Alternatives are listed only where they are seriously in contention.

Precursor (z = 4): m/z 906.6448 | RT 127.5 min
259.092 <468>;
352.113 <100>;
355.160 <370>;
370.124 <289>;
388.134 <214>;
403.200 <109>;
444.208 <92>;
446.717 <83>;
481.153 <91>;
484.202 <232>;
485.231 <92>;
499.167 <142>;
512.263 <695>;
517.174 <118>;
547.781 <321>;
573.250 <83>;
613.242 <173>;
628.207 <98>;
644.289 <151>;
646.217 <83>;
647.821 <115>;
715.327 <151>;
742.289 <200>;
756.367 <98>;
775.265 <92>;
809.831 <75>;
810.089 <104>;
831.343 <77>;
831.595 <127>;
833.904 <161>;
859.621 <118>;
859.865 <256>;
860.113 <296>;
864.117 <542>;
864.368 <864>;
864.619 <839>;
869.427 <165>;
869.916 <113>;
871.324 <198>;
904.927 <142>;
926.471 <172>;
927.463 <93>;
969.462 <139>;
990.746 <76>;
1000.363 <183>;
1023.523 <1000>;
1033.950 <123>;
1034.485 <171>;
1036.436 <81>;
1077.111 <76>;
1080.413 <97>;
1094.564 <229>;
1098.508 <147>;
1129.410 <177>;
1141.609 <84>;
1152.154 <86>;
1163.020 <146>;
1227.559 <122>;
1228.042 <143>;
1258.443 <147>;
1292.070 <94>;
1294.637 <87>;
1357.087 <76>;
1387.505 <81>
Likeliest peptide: GLPQEEEEEEEEEEEAAKEDAEAPGIRDHESL (0.90)
Modified residues: none
Theoretical neutral mass: 3622.5554 Da
Explained intensity: 63%
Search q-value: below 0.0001
Precursor neutral mass: 3622.550 Da
Order taken from the database: G1-L2, P3-E6, K18-D20, A21-E22, G25-I26, R27-D28, H29-L32
Fragment assignments: 1023.523 -> y9, 864.368 -> y30^4 iso1, 864.619 -> y30^4 iso2, 512.263 -> y9^2, 864.117 -> y30^4, 355.160 -> int(PQE), 547.781 -> y10^2, 370.124 -> int(EEE-H2O), 484.202 -> int(PQEE), 1094.564 -> y10, 388.134 -> int(EEE), 742.289 -> int(PQEEEE), 613.242 -> int(PQEEE), 926.471 -> y8, 869.427 -> y16^2, 833.904 -> y15^2, 1098.508 -> y20^2, 1163.020 -> y21^2, 904.927 -> y17^2, 969.462 -> y18^2, 1227.559 -> y22^2, 517.174 -> int(EEEE), 647.821 -> y12^2, 756.367 -> y6, 1292.070 -> y23^2, 444.208 -> int(AKED), 485.231 -> y4, 1294.637 -> y12, 990.746 -> y26^3

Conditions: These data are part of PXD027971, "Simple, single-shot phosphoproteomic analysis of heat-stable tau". Species in the dataset: Macaca mulatta and Rattus norvegicus. Sample details: material: dorsolateral prefrontal cortex; time: 28.6 years of age; age group: aged; extract: heat-stable fraction, total lysate (unenriched). The proteins underwent trypsin digestion. What were the spectra measured on? Q Exactive.